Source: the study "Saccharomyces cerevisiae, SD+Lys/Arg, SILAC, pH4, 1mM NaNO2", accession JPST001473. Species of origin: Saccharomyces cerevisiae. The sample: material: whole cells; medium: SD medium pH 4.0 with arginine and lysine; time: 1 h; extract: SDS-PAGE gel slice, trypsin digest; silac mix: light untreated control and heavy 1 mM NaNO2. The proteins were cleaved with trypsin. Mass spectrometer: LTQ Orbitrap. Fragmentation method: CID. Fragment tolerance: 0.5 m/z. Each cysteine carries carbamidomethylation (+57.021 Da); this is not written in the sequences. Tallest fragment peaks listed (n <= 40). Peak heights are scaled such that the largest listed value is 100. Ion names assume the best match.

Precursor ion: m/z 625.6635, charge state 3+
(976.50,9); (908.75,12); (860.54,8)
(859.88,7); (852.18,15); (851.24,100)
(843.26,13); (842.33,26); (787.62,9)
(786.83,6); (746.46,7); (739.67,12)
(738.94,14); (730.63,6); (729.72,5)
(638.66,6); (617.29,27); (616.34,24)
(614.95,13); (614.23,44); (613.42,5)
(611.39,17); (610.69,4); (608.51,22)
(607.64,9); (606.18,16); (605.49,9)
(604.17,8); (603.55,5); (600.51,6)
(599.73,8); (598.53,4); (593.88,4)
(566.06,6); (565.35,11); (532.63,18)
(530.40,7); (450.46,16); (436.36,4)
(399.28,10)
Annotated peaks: 399.28 is b3 or y3-H2O, 450.46 is b8^2, 530.40 is y4, 565.35 is b10^2, 617.29 is y5, 738.94 is y13^2, 746.46 is y6, 786.83 is b14^2, 851.24 is b15^2, 859.88 is y15^2, 976.50 is y8
Shortlist: {"RLEGRGTETEESINKR": 0.99}
Modifications: none
Monoisotopic mass: 1873.9606 Da
Matched intensity: 39%
Cleavages seen: 8 of 15
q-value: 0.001
Protein match: Guanylate kinase (GUK1, P15454)
Location: 132-147
Taxon: Saccharomyces cerevisiae
Neutral mass: 1873.969 Da